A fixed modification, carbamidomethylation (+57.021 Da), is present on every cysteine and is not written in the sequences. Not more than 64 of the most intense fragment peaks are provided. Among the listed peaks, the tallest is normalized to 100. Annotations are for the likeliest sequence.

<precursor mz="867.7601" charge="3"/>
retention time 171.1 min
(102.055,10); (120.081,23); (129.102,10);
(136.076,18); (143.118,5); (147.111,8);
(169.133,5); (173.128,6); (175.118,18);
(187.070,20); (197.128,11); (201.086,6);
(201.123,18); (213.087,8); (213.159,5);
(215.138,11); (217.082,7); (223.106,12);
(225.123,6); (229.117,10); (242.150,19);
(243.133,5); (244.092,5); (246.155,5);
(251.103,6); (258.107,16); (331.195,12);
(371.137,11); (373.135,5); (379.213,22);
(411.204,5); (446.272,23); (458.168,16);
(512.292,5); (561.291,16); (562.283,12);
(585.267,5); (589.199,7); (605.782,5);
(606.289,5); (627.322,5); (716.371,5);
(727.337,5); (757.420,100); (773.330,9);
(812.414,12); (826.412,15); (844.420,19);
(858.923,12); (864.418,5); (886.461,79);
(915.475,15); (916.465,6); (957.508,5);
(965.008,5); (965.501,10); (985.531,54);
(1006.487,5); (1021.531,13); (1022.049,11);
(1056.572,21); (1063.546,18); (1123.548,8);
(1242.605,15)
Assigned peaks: {"175.118": "y(1)", "246.155": "y(2)", "446.272": "y(4)", "757.420": "y(7)", "379.213": "y(7)²⁺", "886.461": "y(8)", "985.531": "y(9)", "1056.572": "y(10)", "242.150": "b(2)", "844.420": "b(8)", "957.508": "b(9)", "225.123": "b(2)-NH3", "727.337": "b(7)-H2O", "826.412": "b(8)-H2O", "169.133": "internal PV-CO", "173.128": "internal TV-CO", "187.070": "internal EG", "197.128": "internal PV", "201.086": "internal EA", "201.123": "internal TV", "213.159": "internal VI", "217.082": "internal SE", "229.117": "internal VE", "244.092": "internal GEG", "258.107": "internal GEA", "373.135": "internal EGEG", "102.055": "imm E"}
Best candidate: IQSSPMTVISEGEGEAVEPVDSIAR
Posterior probability: 0.90
Formula: C109H181N29O42S
Theoretical neutral mass: 2600.2640 Da
Error: -2.1 ppm
Cleavages seen: 10 of 24
Source protein: NHS-like protein 1 (NHSL1, Q5SYE7)
Protein positions: 1521-1545
Protein's organism: Homo sapiens
Observed mass: 2600.258 Da
Stretches of unproven order: I1-Q2, S3-V8, S10-E15, P19-D21, S22-I23

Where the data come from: The origin of the sample is Homo sapiens. Sample details: material: colorectal tissue, microdissected cells (FFPE); clinical group: adenoma. Peptides were produced with trypsin as the protease. Ion dissociation was performed by HCD.